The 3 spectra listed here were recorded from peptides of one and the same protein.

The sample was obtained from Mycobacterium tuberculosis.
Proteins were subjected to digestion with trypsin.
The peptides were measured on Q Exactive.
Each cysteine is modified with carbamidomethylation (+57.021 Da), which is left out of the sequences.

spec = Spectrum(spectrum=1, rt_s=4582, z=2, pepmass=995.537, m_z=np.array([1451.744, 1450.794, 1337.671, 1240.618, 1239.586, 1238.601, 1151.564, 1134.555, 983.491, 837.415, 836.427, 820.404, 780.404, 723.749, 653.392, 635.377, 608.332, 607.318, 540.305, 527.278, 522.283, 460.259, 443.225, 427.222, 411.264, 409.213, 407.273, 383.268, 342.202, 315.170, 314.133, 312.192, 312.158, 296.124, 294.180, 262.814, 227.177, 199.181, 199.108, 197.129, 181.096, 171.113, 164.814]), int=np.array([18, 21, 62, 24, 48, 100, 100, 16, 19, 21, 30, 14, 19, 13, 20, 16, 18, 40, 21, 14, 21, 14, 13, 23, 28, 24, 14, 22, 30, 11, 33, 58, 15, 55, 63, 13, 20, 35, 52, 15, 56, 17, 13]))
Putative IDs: {"LLDPTIVSPAFTQFQQGK": "99%"}
Marked peaks: y10 at 1151.56 | y11 at 1238.60 | internal PTI-H2O at 294.18 | y12 at 1337.67 | internal PTI at 312.19 | internal PT-H2O at 181.10 | internal DPT-H2O at 296.12 | internal PT at 199.11 | y5 at 607.32 | a2 at 199.18 | internal DPT at 314.13 | y7 at 836.43 | b3 at 342.20 | internal LDPT at 427.22 | b5 at 540.31 | y13 at 1450.79 | b5-H2O at 522.28 | b2 at 227.18 | b6 at 653.39 | y8 at 983.49 | internal PT-CO at 171.11 | y10-NH3 at 1134.56 | b6-H2O at 635.38 | y4 at 460.26 | y4-NH3 at 443.23 | y3-NH3 at 315.17

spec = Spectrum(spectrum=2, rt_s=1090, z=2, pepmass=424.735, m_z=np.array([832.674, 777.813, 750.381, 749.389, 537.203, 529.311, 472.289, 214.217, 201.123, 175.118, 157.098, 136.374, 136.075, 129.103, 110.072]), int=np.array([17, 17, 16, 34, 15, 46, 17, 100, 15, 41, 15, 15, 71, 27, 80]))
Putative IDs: {"VGYGPTVR": "99%"}
Marked peaks: Imm-Y at 136.08 | y5 at 529.31 | y1 at 175.12 | y7 at 749.39 | a2 at 129.10 | y4 at 472.29 | b2 at 157.10 | internal TV at 201.12

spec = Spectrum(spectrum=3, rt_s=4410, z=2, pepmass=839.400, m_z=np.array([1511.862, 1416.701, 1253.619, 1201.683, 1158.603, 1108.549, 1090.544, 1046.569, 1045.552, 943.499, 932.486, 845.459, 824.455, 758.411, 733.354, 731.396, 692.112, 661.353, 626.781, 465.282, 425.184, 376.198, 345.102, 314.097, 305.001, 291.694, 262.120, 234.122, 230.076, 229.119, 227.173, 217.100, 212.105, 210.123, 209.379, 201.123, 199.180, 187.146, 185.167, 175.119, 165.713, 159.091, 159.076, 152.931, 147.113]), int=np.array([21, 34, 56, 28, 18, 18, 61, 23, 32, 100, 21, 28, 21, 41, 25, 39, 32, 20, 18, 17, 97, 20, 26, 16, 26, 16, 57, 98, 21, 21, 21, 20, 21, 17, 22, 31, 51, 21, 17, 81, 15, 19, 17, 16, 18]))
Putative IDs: {"NFYYFPDQLSIDR": "99%"}
Marked peaks: y8 at 943.50 | a2 at 234.12 | b3 at 425.18 | y1 at 175.12 | y9 at 1090.54 | b2 at 262.12 | y10 at 1253.62 | y6 at 731.40 | y11 at 1416.70 | internal LS at 201.12 | internal ID at 229.12

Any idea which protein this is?
UPF0182 protein Rv3193c (Rv3193c, P9WFL3).

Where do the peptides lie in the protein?
LLDPTIVSPAFTQFQQGK (370-387), NFYYFPDQLSIDR (388-400), VGYGPTVR (879-886).

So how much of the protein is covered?
39/992 residues (4%).